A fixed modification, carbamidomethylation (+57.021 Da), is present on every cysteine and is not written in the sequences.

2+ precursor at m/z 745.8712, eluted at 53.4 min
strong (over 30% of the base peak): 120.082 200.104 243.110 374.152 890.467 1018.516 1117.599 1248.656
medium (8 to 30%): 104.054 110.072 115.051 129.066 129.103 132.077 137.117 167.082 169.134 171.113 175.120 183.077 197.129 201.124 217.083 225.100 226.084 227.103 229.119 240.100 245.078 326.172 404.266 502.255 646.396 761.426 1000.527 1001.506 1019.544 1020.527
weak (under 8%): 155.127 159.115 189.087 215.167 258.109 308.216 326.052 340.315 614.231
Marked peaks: 175.12: y1 +R; 404.27: y3 +KT; 646.40: y5 +LE; 761.43: y6 +D; 890.47: y7 +E; 1018.52: y8 +Q; 1117.60: y9 +V; 1248.66: y10 +M; 115.05: b1 +[+43.0058]-A; 243.11: b2 +Q; 374.15: b3 +M; 1000.53: y8-H2O; 1001.51: y8-NH3; 225.10: b2-H2O; 226.08: b2-NH3; 201.12: internal DL-CO; 217.08: internal ED-CO; 229.12: internal DL; 240.10: internal QE-H2O; 245.08: internal ED; 258.11: internal QE; 104.05: immonium M
Match: [+43.0058]-AQMVQEDLEKTR
Certainty: firm
Calculated monoisotopic mass: 1489.7195 Da; Precursor error: +5.6 ppm; Intensity explained: 63%; Cleavages seen: 9 of 11; From protein: Moesin (MSN, P26038); Position in protein: 449-460; Organism: Homo sapiens; Order not shown by the fragments: L8-E9, K10-T11

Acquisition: The origin of the sample is Homo sapiens. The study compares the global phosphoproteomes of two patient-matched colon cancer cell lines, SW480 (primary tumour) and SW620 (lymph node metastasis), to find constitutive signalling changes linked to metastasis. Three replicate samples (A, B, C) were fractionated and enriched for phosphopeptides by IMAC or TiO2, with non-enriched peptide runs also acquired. Sample conditions: material: cultured colon cancer cells; method: Q Exactive LC-MS/MS. The enzyme used for digestion was trypsin. Fragment ions were generated by HCD.